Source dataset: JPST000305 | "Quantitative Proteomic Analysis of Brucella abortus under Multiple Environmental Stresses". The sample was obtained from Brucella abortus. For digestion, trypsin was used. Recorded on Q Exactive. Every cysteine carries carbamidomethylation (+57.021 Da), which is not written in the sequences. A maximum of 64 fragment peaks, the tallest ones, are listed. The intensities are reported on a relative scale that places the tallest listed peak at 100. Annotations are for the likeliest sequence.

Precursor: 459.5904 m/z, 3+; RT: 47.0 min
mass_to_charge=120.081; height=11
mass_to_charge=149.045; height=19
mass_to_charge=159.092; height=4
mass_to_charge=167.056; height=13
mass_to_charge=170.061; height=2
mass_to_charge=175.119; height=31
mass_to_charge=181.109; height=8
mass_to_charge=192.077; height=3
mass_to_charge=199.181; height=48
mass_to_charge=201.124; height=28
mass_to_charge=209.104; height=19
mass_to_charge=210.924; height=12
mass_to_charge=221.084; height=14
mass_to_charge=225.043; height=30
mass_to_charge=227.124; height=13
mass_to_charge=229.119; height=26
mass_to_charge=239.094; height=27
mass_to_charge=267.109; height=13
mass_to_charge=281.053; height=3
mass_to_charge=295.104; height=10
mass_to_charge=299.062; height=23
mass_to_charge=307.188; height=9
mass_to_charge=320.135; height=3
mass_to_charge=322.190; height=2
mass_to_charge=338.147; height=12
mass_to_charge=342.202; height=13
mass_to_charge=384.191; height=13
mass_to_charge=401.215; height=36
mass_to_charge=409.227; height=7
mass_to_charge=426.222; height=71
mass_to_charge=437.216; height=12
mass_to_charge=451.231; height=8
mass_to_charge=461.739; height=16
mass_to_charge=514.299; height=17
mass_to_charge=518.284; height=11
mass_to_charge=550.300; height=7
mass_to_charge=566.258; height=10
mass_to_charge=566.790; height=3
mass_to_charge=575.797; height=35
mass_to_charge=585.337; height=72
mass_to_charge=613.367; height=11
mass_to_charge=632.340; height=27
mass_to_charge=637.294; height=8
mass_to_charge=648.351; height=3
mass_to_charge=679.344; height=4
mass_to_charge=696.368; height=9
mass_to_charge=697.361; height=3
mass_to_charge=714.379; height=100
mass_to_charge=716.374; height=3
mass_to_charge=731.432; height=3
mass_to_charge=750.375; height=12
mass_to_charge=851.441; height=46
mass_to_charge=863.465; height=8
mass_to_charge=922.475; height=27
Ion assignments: 175.119: y1 +R, 401.215: y3 +PE, 514.299: y4 +L, 585.337: y5 +A, 714.379: y6 +E, 851.441: y7 +H, 426.222: y7++, 922.475: y8 +A, 461.739: y8++, 518.284: y9++ +L, 575.797: y10++ +D, 632.340: y11++ +L, 342.202: b3 +ILD, 863.465: b8, 384.191: y3-NH3, 696.368: y6-H2O, 566.790: y10-H2O++, 199.181: a2, 181.109: internal AH-CO, 201.124: internal LD-CO, 209.104: internal AH, 229.119: internal LD, 267.109: internal HE, 320.135: internal AHE-H2O, 322.190: internal LAH, 338.147: internal AHE, 437.216: internal DLAH, 451.231: internal LAHE
Peptide: ILDLAHEALPER - 99%
Elemental formula: C61H101N17O19
Calculated monoisotopic mass: 1375.7460 Da
Share of listed intensity explained: 73%
Source protein: Cytoplasmic protein (BruAb2_0443, Q578R7)
Protein positions: 70-81
Order taken from the database: P10-E11